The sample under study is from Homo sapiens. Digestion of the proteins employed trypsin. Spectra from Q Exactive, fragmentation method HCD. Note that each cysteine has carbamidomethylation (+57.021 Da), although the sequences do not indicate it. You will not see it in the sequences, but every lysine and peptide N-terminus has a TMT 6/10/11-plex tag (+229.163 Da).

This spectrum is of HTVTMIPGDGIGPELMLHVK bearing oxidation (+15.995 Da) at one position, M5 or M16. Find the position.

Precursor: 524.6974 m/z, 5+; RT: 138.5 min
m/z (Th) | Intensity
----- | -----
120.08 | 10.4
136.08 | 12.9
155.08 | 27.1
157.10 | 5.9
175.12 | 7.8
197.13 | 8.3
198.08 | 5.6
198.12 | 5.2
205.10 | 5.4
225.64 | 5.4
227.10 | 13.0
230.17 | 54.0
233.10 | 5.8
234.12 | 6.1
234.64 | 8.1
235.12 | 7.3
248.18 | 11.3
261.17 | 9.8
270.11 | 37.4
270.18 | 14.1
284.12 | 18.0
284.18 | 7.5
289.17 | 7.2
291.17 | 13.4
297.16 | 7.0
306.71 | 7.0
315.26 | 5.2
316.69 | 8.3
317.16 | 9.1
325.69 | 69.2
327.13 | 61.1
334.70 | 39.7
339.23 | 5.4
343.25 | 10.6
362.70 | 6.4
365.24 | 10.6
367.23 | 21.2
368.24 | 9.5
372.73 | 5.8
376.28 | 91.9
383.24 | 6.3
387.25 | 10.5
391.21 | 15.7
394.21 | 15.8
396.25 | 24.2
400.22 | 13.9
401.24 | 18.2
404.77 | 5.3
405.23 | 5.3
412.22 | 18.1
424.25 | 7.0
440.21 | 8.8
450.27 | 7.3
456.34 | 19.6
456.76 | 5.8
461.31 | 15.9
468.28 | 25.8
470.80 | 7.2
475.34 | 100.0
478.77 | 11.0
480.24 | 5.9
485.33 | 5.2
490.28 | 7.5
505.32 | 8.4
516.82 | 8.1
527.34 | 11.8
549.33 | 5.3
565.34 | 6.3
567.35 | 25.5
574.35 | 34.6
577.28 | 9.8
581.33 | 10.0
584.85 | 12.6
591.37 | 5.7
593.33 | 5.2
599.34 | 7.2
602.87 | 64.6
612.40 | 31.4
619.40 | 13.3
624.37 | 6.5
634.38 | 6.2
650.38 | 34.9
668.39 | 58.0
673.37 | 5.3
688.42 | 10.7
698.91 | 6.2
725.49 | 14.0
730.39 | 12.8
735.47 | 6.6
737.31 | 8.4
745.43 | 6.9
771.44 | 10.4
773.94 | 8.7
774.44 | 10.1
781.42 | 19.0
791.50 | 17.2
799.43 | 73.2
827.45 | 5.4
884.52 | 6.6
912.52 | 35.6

Checked against b5^2 at 400.22, b5 at 799.43 and b6 at 912.52: M16 fits, no fit for M5. It sits on M16: HTVTMIPGDGIGPELM[Oxidation]LHVK.

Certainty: 0.90
Ions assigned: y2 at 475.34; y1 at 376.28; b5 at 799.43; b4-H2O^2 at 325.69; int PGDG at 327.13; b4 at 668.39; tag ion at 230.17; b4^2 at 334.70; int PGD at 270.11; b6 at 912.52; b4-H2O at 650.38; y3 at 612.40; int PG at 155.08; b2 at 468.28; b3 at 567.35; b1 at 367.23; b5-H2O at 781.42; int GPE at 284.12; b5-H2O^2 at 391.21; y4 at 725.49; b5^2 at 400.22; int PE at 227.10; a5 at 771.44; int PGDGI at 440.21; b2^2 at 234.64; b3^2 at 284.18; b2-H2O at 450.27; y3^2 at 306.71; a6 at 884.52; b6^2 at 456.76; int TM at 233.10; b2-H2O^2 at 225.64; int TM-CO at 205.10; a1 at 339.23; b3-H2O at 549.33
Probably co-isolated: ILYSQCGDVMR, charge 3, m/z 524.27; its peaks: y1 at 175.12; y3 at 405.23; b2 at 456.34; y5 at 577.28; b3 at 619.40; y6 at 737.31